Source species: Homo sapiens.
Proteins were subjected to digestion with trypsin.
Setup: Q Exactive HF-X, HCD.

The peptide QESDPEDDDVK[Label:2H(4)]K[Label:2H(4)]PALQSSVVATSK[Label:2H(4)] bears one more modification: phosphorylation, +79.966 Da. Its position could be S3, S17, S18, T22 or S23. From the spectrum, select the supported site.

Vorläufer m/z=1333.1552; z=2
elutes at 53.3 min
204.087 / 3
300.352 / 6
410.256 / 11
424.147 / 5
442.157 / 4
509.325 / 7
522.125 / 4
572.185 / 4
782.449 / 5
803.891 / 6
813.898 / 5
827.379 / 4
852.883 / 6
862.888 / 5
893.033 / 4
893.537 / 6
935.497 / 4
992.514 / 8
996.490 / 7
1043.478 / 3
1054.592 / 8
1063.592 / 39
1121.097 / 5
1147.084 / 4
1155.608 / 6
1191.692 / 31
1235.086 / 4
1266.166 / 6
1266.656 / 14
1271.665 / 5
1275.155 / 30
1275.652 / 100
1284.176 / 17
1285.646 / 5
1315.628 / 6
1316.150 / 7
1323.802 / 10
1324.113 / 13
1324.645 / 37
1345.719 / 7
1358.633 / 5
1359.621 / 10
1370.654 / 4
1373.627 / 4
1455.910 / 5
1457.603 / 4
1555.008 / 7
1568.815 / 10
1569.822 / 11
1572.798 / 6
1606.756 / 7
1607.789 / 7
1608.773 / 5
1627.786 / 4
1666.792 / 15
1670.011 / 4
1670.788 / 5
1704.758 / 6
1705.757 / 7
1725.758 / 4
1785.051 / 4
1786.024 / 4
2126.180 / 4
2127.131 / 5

Take y20++ at 1063.592, y12+ at 1191.692 and y13+ at 1323.802: this evidence fits S3 and not S17. The signal assigned to y20++ at 1063.592, y12+ at 1191.692 and y13+ at 1323.802 is compatible with S3 and not with S18. Agreement with y4+ at 410.256, y20++ at 1063.592 and y12+ at 1191.692 is found for S3 but not for T22. Position of the modification: S3. Written out: QES[Phospho]DPEDDDVK[Label:2H(4)]K[Label:2H(4)]PALQSSVVATSK[Label:2H(4)].

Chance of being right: 0.99
Peak assignments: 1063.592: y20++, 1324.645: precursor-NH3++, 1191.692: y12+, 1284.176: precursor-H3PO4++, 410.256: y4+, 1323.802: y13+, 1054.592: y20-H2O++, 509.325: y5+, 1555.008: y15+, 893.537: y17++ isotope, 1155.608: y22-H3PO4++, 782.449: y8+, 1455.910: y14+, 1121.097: y21++, 893.033: y17++, 2126.180: y20+, 1670.011: y16+, 442.157: b4-H3PO4+, 572.185: PEDDD internal, 1785.051: y17+, 1457.603: b12-NH3+, 522.125: b4-H2O+